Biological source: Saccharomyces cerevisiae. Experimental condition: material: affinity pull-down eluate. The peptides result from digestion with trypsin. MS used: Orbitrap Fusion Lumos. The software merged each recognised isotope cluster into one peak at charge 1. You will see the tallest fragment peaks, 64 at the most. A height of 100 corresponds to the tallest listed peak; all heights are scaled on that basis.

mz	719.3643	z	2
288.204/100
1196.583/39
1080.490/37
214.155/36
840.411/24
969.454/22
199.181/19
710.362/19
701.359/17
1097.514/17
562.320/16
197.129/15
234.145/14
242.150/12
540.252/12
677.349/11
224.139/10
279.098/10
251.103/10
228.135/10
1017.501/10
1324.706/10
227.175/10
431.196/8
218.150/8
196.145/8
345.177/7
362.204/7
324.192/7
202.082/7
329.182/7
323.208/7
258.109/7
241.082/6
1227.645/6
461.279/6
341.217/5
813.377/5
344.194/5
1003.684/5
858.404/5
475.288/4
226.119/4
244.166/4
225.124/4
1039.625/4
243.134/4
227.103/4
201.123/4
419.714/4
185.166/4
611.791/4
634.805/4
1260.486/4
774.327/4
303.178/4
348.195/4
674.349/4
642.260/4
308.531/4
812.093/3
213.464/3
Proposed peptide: QIVQEYDSLQSK
Certainty: 99%
Mods: none; Calculated mass: 1436.7147 Da; Precursor error: -0.5 ppm; Matched intensity: 54%; Backbone bonds with an ion: 9 of 11; Species: Saccharomyces cerevisiae; Precursor neutral mass: 1436.714 Da
Annotated peaks: 234.15 (y2), 362.20 (y3), 475.29 (y4), 562.32 (y5), 677.35 (y6), 840.41 (y7), 969.45 (y8), 1097.51 (y9), 1196.58 (y10), 242.15 (b2), 341.22 (b3), 344.19 (y3-H2O), 345.18 (y3-NH3), 1080.49 (y9-NH3), 540.25 (y9-H2O²⁺), 224.14 (b2-H2O), 225.12 (b2-NH3), 323.21 (b3-H2O), 324.19 (b3-NH3), 858.40 (b7-H2O), 214.16 (a2), 710.36 (prec-H2O²⁺), 201.12 (int SL), 228.14 (int VQ), 251.10 (int YD-CO), 258.11 (int QE), 279.10 (int YD), 329.18 (int SLQ)